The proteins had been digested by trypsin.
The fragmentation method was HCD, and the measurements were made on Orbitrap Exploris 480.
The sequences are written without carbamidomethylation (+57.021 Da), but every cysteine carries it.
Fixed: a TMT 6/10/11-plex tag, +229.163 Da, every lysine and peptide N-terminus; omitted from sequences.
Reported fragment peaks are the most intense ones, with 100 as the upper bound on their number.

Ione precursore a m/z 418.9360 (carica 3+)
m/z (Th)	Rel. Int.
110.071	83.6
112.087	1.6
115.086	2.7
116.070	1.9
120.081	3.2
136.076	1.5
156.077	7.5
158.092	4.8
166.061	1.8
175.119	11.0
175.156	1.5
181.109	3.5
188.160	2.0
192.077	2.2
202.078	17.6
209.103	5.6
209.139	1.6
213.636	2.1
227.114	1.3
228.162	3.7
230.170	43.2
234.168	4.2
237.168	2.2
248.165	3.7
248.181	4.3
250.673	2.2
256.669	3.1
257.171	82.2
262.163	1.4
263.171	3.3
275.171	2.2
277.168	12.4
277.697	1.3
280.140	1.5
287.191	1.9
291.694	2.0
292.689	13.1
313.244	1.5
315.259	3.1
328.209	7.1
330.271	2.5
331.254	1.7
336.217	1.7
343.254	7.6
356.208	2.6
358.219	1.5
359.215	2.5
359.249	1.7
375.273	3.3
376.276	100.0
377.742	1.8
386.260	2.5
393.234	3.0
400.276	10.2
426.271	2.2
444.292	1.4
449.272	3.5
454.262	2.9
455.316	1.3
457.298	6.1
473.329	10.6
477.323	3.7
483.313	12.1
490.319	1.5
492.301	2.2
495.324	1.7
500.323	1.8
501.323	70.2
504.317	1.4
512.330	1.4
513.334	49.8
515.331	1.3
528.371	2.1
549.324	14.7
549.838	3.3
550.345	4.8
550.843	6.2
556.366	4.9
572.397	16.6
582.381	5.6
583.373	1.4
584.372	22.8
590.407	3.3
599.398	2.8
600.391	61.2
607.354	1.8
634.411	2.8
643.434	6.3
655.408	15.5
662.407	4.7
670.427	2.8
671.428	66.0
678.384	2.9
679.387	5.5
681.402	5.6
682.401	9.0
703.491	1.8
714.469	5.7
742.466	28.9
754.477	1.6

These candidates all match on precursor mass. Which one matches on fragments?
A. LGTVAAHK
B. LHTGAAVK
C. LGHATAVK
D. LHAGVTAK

LGTVAAHK (A).

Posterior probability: 0.99
Fragment ions:
mz,ion
110.071,imm(H)
181.109,internal AH-28
209.103,internal AH
230.170,whole tag
257.171,y2(2+)
280.140,internal AAH
292.689,y3(2+)
315.259,a1
328.209,y4(2+)
343.254,b1
359.249,y1-17
376.276,y1
377.742,y5(2+)
400.276,b2
473.329,a3
483.313,b3-18
495.324,y2-18
501.323,b3
513.334,y2
572.397,a4
582.381,b4-18
584.372,y3
600.391,b4
643.434,a5
655.408,y4
671.428,b5
714.469,a6
742.466,b6
754.477,y5